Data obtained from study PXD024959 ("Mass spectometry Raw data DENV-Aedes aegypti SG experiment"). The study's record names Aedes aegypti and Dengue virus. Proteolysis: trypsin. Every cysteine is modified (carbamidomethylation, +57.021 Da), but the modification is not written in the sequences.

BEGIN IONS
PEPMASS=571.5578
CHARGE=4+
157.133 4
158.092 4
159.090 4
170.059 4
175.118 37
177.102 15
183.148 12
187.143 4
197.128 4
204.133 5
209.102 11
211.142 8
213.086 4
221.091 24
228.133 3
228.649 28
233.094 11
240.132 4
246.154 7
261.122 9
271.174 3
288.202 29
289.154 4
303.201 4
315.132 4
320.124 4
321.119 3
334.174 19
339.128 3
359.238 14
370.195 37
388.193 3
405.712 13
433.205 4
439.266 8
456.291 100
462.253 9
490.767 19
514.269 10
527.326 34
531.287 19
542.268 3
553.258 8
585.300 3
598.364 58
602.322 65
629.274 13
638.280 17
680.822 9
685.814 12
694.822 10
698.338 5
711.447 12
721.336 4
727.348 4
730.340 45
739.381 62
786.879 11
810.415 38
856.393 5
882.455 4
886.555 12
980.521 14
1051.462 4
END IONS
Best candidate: M(+15.99)TNQYHFLHSLALLAAPLAR (90%); or MTNQYH(+15.99)FLHSLALLAAPLAR (5%)
The peaks do not settle the modification site.
Precursor mass error: +1.2 ppm | Explained intensity: 48% | Protein match: AAEL001354-PA (AaeL_AAEL001354, A0A1S4EYI5) | Protein positions: 106-125 | Precursor neutral mass: 2282.202 Da
Peaks accounted for (best match): {"158.092": "y1-NH3", "175.118": "y1", "183.148": "int(PL-CO)", "211.142": "int(PL)", "221.091": "a2", "228.649": "y4^2+", "240.132": "int(AAP)", "246.154": "y2", "359.238": "y3", "439.266": "y4-NH3", "456.291": "y4", "527.326": "y5", "598.364": "y6", "629.274": "b10-H2O^2+", "638.280": "b10^2+", "685.814": "b11-H2O^2+", "694.822": "b11^2+", "711.447": "y7", "721.336": "b12-H2O^2+", "730.340": "b12^2+", "786.879": "b13^2+", "1051.462": "b8"}